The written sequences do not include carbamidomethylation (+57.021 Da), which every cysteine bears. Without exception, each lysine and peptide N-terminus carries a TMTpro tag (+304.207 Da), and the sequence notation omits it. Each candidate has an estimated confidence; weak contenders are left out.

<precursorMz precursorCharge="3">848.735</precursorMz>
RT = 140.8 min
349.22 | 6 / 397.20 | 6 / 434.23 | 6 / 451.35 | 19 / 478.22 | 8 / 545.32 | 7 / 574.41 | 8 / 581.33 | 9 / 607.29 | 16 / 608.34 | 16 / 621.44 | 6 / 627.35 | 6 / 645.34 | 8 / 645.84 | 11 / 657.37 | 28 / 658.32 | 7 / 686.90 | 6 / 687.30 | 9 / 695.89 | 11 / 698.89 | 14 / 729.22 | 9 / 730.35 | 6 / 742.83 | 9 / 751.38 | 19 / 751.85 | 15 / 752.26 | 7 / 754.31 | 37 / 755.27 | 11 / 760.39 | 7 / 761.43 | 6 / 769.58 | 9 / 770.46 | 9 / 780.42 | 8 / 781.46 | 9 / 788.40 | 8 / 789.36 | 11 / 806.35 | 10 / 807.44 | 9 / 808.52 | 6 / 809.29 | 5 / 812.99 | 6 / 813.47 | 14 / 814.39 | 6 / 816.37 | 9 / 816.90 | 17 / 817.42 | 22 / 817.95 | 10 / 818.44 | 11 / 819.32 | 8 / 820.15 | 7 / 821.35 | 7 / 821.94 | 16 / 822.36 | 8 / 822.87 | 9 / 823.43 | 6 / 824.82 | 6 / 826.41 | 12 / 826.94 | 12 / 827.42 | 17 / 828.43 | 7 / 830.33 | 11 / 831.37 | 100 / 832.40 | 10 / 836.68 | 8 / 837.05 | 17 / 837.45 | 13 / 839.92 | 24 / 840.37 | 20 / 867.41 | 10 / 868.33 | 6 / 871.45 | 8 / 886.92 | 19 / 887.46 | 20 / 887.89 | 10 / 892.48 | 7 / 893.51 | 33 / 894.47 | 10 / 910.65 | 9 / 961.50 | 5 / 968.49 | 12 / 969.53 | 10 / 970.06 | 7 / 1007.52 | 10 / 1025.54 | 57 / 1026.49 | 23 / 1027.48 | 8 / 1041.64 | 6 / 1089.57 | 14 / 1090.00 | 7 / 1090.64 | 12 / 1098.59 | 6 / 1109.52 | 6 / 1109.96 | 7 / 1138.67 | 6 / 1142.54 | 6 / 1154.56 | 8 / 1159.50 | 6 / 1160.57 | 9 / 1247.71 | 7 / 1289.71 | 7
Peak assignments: 1025.54 y9; 754.31 y6; 893.51 b6; 1026.49 y9 isotope; 886.92 b15-H2O 2+; 751.38 b12-H2O 2+; 607.29 y5; 1089.57 b8; 968.49 y8; 826.41 y15 2+; 755.27 y6 isotope; 695.89 b11 2+; 894.47 b6 isotope; 806.35 b5; 867.41 y7; 1160.57 b9; 1154.56 y10; 645.34 b10 2+; 478.22 y4; 788.40 b5-H2O; 760.39 b12 2+; 1289.71 b10; 349.22 y3; 686.90 b11-H2O 2+; 868.33 y7 isotope; 434.23 b1; 1098.59 b18 2+
Best hit: ESSPTSPVAETEGTIM(ox)EESSR
Confidence: secure, 99%
Elemental formula: C97[13C]7H171N25[15N]2O44S
Backbone bonds with an ion: 14 of 20
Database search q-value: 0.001
Protein: E3 ubiquitin-protein ligase UBR2 (UBR2, Q8IWV8)
Organism: Homo sapiens
Order not shown by the fragments: S2-T5, P7-V8, S19-R21

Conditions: Organism: Homo sapiens. Sample conditions: strain: Ramos; material: cells; extract: streptavidin enrichment of probe-labelled proteins (protein-directed ABPP); method: TMT multiplex, MS3, Orbitrap; multiplexed conditions: DMSO or competitors FWG-1A, FWG-1B, FWG-2A, FWG-2B (50 µM, 3 h) followed by alkyne probes FWG-3A, FWG-3B, FWG-4A, FWG-4B (10 µM, 1 h); fraction: 02. The digesting enzyme was trypsin. Which fragmentation method? CID. Fragments were measured at unit resolution, so match them within 0.5 m/z.